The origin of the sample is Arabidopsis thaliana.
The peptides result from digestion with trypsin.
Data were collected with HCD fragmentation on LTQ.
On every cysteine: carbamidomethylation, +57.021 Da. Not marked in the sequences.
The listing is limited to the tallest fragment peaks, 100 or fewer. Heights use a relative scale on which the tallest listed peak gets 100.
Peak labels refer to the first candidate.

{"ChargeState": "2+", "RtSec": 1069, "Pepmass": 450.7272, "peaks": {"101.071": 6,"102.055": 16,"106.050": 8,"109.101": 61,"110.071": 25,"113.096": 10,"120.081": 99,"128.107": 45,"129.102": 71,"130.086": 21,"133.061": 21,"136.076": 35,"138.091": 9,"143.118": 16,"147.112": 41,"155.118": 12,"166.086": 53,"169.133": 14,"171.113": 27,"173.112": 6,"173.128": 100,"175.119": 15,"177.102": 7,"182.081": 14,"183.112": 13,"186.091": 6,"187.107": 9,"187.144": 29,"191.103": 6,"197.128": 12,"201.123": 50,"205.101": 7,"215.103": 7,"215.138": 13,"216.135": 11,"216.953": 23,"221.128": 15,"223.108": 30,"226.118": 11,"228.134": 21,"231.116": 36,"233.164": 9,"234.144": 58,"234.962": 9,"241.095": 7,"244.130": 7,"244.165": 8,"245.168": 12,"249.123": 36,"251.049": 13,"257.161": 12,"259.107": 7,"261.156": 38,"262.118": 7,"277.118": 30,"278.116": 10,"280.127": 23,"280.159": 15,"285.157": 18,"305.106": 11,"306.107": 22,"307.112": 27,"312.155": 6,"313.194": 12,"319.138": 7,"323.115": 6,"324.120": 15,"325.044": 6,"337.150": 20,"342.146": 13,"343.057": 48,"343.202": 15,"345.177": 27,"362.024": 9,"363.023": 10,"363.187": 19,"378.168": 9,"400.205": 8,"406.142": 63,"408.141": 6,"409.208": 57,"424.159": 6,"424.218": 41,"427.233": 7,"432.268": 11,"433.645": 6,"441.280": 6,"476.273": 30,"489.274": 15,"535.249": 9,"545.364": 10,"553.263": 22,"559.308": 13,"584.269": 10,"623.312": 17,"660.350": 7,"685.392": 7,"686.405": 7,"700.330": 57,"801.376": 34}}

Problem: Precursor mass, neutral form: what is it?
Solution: Applying (m/z − 1.00728) × 2 yields 899.440 Da.

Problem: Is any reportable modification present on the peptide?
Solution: No.

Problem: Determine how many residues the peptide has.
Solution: It contains 7 residues.

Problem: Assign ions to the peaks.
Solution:
147.112	y1 +K
261.156	y2 +N
424.218	y3 +Y
553.263	y4 +E
700.330	y5 +F
801.376	y6 +T
201.123	b2 +VT
129.102	y1-H2O
130.086	y1-NH3
244.130	y2-NH3
535.249	y4-H2O
183.112	b2-H2O
173.128	a2
378.168	internal TFE
102.055	imm. E
120.081	imm. F
136.076	imm. Y

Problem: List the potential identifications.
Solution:
1. VTFEYNK	near certain, 99%

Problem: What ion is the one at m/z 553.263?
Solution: What appears at m/z 553.263 is y4, namely the last 4 residues (EYNK), charge 1+.

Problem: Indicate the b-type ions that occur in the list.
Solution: b2.

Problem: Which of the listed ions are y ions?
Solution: y1, y2, y3, y4, y5 and y6.